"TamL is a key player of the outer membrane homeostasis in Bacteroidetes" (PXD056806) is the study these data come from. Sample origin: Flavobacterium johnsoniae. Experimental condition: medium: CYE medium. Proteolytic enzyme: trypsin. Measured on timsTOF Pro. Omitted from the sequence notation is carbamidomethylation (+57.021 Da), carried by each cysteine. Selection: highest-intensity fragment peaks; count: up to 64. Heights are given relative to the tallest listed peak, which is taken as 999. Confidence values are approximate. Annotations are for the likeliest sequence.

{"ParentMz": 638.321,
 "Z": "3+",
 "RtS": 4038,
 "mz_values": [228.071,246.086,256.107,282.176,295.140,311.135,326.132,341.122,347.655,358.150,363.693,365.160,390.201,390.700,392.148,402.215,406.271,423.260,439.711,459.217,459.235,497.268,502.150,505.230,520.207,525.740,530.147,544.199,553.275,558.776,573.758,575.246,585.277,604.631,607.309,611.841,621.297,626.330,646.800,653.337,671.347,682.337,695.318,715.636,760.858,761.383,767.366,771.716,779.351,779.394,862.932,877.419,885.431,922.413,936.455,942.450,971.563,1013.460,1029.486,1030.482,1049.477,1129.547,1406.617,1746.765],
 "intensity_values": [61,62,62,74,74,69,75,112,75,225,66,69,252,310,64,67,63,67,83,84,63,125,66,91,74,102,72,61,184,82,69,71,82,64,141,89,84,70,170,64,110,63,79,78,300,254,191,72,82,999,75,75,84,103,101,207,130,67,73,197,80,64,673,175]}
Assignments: 341.122 b3-NH3 | 358.150 b3 | 390.201 y7 2+ | 423.260 y3 | 553.275 b5-NH3 | 607.309 y5-H2O | 653.337 b6-H2O | 671.347 b6 | 682.337 y6 | 761.383 y7-H2O | 779.394 y7 | 862.932 y15-NH3 2+ | 942.450 y8 | 1029.486 y9
Proposed peptides:
1. GNWVLTNVSYPGSDYIK, probability 90%
Matched intensity: 35% | From protein: Lipocalin-like domain-containing protein (SAMN05444388_103242, A0A1M5KWN4) | Taxon: Flavobacterium johnsoniae | Measured neutral mass: 1911.941 Da